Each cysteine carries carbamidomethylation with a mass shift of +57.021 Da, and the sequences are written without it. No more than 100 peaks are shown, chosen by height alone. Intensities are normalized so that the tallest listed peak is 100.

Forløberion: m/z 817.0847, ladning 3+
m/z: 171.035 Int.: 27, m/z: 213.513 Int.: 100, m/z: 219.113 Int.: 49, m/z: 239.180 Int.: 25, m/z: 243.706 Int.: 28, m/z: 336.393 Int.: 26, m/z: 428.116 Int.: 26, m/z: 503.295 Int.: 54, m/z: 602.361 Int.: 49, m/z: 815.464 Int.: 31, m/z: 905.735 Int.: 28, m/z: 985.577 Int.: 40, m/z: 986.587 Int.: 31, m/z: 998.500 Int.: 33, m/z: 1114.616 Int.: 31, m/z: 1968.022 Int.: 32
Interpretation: YMNSGPVVAMVWEGLNVVK(ac)TGR
Confidence: 0.60
Precursor neutral mass: 2448.232 Da
Labelled peaks: 503.295 [y4], 602.361 [y5], 815.464 [y7], 985.577 [y9], 986.587 [y9 isotope], 1114.616 [y10]

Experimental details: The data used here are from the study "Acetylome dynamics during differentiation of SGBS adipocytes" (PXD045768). The material is from Homo sapiens. Protease: trypsin. Spectra were acquired on Q Exactive HF.